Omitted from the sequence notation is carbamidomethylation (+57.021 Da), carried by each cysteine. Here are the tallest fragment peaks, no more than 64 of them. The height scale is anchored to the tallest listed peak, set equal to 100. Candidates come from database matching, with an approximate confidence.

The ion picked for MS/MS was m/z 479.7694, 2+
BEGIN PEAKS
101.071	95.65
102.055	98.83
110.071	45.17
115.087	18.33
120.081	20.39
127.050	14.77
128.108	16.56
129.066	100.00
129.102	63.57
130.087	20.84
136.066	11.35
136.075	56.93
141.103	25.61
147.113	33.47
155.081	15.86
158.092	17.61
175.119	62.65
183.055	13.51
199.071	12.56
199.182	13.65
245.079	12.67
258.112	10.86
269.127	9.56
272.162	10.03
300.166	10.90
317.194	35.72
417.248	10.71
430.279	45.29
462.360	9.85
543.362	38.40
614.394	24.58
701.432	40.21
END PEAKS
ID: GAESALLAAR
Chance of being right: 0.99
Theoretical neutral mass: 957.5243 Da; Explained intensity: 58%
Identified fragments:
a2: 101.071
immonium E: 102.055
b2: 129.066
y1-NH3: 158.092
y1: 175.119
b3: 258.112
SAL internal: 272.162
y3-NH3: 300.166
y3: 317.194
y4: 430.279
y5: 543.362
y6: 614.394
y7: 701.432

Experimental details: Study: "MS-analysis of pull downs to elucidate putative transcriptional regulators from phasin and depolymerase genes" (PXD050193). The sample analysed here came from Cupriavidus necator H16. Sample details: strain: Re2058/pCB113 (derived from H16); material: promoter pull-down eluate from crude protein extract; medium: mineral salts medium with canola oil and urea; treatment: promoter DNA pull-down. Proteolysis was carried out with trypsin. Run on Q Exactive HF. The peak lists were processed by MaxQuant, which moves fragments of known charge to their 1+ m/z.